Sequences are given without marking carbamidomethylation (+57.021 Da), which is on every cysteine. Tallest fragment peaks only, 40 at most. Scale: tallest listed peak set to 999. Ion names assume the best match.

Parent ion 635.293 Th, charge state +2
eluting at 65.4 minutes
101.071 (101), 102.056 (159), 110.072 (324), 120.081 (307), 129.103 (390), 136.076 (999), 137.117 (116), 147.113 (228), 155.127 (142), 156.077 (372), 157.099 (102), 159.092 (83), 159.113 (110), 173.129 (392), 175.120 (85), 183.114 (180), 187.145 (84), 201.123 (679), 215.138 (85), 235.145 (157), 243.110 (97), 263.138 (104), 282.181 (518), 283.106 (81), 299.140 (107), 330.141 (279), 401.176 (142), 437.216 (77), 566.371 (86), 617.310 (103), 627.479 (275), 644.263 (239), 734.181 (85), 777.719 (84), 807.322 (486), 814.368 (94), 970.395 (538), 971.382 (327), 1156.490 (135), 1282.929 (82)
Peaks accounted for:
* 156.077 = y1 +H
* 243.110 = y2 +S
* 330.141 = y3 +S
* 401.176 = y4 +A
* 644.263 = y6 +NE
* 807.322 = y7 +Y
* 970.395 = y8 +Y
* 1156.490 = y10 +SV
* 201.123 = b2 +IS
* 183.114 = b2-H2O
* 282.181 = b3-H2O
* 173.129 = a2
* 235.145 = int(VY-CO)
* 263.138 = int(VY)
* 102.056 = imm E
* 110.072 = imm H
* 136.076 = imm Y
Sequence: ISVYYNEASSH
Match probability: 0.99
Other possibilities: n/a
Mods: none
Formula: C56H80N14O20
Theoretical neutral mass: 1268.5673 Da
Share of listed intensity explained: 64%
Cleavages seen: 9 of 10
From protein: Tubulin beta-3 chain (TUBB3, Q13509)
Residues: 47-57
Organism: Homo sapiens
Measured neutral mass: 1268.571 Da
Stretches of unproven order: N6-E7

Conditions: Taxonomy: Homo sapiens. Experimental condition: material: formalin-fixed paraffin-embedded tumor tissue; clinical group: diffuse large B-cell lymphoma; mixed: patient tumor and super-SILAC cell line standard; extract: tryptic peptides, strong anion exchange fractionation. The method of fragmentation was HCD.